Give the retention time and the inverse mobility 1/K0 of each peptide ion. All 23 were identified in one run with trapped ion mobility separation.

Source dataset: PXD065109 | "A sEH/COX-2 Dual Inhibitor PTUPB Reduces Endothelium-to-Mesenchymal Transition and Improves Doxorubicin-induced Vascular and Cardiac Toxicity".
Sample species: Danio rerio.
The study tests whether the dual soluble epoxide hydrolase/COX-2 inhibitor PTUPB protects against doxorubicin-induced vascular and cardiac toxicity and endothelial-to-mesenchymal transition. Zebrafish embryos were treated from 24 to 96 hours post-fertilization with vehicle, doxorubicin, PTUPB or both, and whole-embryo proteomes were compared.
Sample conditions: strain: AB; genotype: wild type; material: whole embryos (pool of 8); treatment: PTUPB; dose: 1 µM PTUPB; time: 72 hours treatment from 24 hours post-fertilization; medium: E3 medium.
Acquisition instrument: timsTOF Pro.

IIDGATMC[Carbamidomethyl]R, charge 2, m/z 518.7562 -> 1/K0 0.817, RT 25.9 min
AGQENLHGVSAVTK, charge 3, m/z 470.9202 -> 1/K0 0.721, RT 23.9 min
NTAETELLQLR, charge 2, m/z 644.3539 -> 1/K0 0.926, RT 59.8 min
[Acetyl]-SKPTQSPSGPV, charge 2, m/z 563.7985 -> 1/K0 0.832, RT 20.9 min
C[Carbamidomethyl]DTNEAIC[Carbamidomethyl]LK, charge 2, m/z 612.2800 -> 1/K0 0.883, RT 28.2 min
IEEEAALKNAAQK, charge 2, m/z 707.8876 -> 1/K0 0.996, RT 24.7 min
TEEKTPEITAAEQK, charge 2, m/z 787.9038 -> 1/K0 1.006, RT 23.7 min
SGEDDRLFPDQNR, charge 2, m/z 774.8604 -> 1/K0 0.993, RT 28.5 min
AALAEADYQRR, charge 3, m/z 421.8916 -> 1/K0 0.731, RT 22.8 min
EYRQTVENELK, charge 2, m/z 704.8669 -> 1/K0 0.948, RT 25.6 min
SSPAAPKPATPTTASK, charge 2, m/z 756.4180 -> 1/K0 1.001, RT 21.4 min
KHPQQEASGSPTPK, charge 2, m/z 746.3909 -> 1/K0 0.962, RT 16.0 min
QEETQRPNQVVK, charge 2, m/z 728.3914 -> 1/K0 0.938, RT 19.4 min
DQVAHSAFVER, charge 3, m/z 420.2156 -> 1/K0 0.704, RT 24.8 min
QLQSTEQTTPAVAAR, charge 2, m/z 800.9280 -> 1/K0 0.992, RT 25.5 min
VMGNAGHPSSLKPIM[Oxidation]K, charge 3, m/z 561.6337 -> 1/K0 0.866, RT 24.3 min
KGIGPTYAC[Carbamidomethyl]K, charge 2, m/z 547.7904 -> 1/K0 0.845, RT 21.9 min
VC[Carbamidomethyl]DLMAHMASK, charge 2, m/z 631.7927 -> 1/K0 0.921, RT 30.1 min
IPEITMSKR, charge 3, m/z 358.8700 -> 1/K0 0.694, RT 28.7 min
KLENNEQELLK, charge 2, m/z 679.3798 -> 1/K0 0.983, RT 27.1 min
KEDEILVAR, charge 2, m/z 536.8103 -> 1/K0 0.828, RT 26.1 min
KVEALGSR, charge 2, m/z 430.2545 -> 1/K0 0.762, RT 18.4 min
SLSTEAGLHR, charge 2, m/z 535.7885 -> 1/K0 0.838, RT 23.1 min